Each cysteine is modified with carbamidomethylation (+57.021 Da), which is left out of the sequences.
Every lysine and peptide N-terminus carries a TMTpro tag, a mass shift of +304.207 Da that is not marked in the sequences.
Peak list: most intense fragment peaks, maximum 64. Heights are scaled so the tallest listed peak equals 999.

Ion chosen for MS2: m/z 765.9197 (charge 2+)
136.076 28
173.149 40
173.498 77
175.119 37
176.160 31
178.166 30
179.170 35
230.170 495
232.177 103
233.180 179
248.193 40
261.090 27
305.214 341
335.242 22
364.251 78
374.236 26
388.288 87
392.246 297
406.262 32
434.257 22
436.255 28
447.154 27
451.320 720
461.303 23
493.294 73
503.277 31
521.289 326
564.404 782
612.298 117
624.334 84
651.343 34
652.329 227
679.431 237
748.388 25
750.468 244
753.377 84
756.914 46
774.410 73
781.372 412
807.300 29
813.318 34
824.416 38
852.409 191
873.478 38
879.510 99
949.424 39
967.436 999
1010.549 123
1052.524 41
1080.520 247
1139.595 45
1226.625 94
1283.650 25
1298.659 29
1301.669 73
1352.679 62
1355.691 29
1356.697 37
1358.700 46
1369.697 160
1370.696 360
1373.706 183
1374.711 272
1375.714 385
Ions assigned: 261.09 -> internal EM; 305.21 -> tag ion; 364.25 -> a(1); 392.25 -> b(1); 447.15 -> internal MEAD; 451.32 -> y(1); 493.29 -> a(2); 503.28 -> b(2)-H2O; 521.29 -> b(2); 564.40 -> y(2); 624.33 -> a(3); 652.33 -> b(3); 679.43 -> y(3); 750.47 -> y(4); 753.38 -> a(4); 756.91 -> precursor-H2O++; 781.37 -> b(4); 824.42 -> a(5); 852.41 -> b(5); 879.51 -> y(5); 949.42 -> b(6)-H2O; 967.44 -> b(6); 1010.55 -> y(6); 1052.52 -> a(7); 1080.52 -> b(7); 1139.60 -> y(7)
Top candidate: SEMEADIK 99%
Theoretical neutral mass: 1529.8256 Da
Error: -0.5 ppm
Matched intensity: 63%
Source protein: Protein associated with LIN7 2, MAGUK p55 family member (Pals2, B5DFE0)
Residues: 419-426
Measured neutral mass: 1529.825 Da
Order not shown by the fragments: none

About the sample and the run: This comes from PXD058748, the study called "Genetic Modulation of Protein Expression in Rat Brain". The biological material was derived from Rattus norvegicus. Sample conditions: material: whole brain. The digest was prepared with trypsin. Data were collected with HCD fragmentation on Orbitrap Fusion.